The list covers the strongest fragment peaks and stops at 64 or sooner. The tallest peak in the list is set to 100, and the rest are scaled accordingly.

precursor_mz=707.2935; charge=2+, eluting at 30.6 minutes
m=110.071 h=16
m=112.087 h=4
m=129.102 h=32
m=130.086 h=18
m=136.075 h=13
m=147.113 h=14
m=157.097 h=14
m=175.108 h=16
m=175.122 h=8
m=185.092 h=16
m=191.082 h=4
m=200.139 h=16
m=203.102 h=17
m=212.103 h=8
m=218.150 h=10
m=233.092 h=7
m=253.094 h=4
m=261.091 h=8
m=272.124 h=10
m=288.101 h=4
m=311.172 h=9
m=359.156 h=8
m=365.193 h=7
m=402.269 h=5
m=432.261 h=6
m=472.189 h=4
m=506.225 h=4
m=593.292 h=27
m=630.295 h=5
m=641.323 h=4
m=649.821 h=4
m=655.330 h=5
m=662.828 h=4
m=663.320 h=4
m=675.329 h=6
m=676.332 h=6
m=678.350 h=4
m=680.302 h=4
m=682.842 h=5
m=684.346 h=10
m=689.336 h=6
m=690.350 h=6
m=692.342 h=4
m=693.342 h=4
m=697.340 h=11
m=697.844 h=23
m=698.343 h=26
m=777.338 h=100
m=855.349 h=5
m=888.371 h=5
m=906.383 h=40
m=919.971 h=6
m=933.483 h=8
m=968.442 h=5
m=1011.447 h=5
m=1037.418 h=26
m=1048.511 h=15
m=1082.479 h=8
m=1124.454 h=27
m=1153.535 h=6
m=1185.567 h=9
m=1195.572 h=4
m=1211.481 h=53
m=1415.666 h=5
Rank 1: TTSSMEPNEMMR, confident
PTMs: none | Formula: C54H92N16O22S3 | Calculated monoisotopic mass: 1412.5734 Da | Precursor mass error: -0.7 ppm | Explained intensity: 45% | Backbone bonds with an ion: 6 of 11 | Neutral mass: 1412.572 Da | Order not fixed by the main ion series: P7-M11
Matched peaks:
* 175.122 = y1
* 777.338 = y6
* 906.383 = y7
* 1037.418 = y8
* 1124.454 = y9
* 1211.481 = y10
* 203.102 = b2
* 888.371 = y7-H2O
* 185.092 = b2-H2O
* 272.124 = b3-H2O
* 359.156 = b4-H2O
* 175.108 = a2
* 212.103 = PN internal
* 261.091 = ME internal
* 472.189 = MEPN internal
* 112.087 = immonium R-NH3
Probable second peptide in the scan: NIHDTSDLDAIAK, 2+, precursor 706.85. Ions: y1 147.113, y2 218.150, b3 365.193, y4 402.269, y9 933.483, y10 1048.511, b10 1082.479, y11 1185.567

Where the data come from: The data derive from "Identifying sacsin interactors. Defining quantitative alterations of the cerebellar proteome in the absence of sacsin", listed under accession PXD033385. Species in the dataset: Homo sapiens and Mus musculus. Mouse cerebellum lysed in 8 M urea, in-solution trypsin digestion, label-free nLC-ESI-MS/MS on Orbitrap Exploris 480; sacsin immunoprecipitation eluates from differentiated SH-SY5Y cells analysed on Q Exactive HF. Experimental condition: strain: C57BL/6; material: cerebellum; genotype: Sacs knockout; extract: whole tissue lysate (8 M urea); method: Orbitrap Exploris 480. The proteins underwent trypsin digestion. The fragmentation method was HCD.